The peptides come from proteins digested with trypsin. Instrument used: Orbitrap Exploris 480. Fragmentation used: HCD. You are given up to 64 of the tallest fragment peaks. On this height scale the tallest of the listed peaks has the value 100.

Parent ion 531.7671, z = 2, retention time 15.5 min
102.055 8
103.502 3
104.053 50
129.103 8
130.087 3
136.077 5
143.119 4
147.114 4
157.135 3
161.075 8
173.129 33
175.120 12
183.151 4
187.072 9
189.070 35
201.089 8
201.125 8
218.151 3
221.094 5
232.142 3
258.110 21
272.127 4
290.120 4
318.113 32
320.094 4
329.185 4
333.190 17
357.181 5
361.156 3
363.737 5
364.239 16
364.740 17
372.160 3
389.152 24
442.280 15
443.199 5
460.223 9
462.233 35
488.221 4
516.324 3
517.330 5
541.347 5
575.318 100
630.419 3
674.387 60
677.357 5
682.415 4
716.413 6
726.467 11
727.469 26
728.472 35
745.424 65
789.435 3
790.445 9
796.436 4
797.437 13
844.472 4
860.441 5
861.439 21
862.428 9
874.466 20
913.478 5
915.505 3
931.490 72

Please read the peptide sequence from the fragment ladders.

The neutral mass calculated from the precursor m/z 531.7671 and charge 2+ is 1061.520 Da.

y fragments, read from the C-terminus, starting with one water and one proton (19.018):
y1 175.120: +156.102 = R
y3 333.190: +158.070 = a gap that may be A + S, or G + T (this step gives no order)
y4 462.233: +129.043 = E
y5 575.318: +113.085 = L/I
y6 674.387: +99.069 = V
y7 745.424: +71.037 = A
y8 874.466: +129.042 = E
y9 931.490: +57.024 = G
From the final y ion to the full peptide (MH+): 131.04 = M

In the b series, reading runs from the N-terminus and begins at a proton (1.007):
b2 189.070: +188.063 = a gap that may be G + M, or S + T (this step gives no order)
b3 318.113: +129.043 = E
b4 389.152: +71.039 = A
b5 488.221: +99.069 = V

These steps get as far as MGEAVLE[158.070]R, leaving the gaps open. L is written for L/I.

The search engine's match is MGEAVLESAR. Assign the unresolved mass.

- SA: calculated 158.069, observed 158.070
Calculated mass 1061.518 Da; observed 1061.520 Da.

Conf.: near certain, 99%
Peak assignments:
imm(E): 102.055
imm(M): 104.053
a2: 161.075
y1: 175.120
int. GE: 187.072
b2: 189.070
int. EA: 201.089
int. GEA: 258.110
a3: 290.120
b3: 318.113
y6-NH3 2+: 329.185
y3: 333.190
int. GEAV: 357.181
a4: 361.156
b4: 389.152
a5: 460.223
y4: 462.233
b5: 488.221
y5: 575.318
y6: 674.387
y7: 745.424
y8: 874.466
y9-H2O: 913.478
y9: 931.490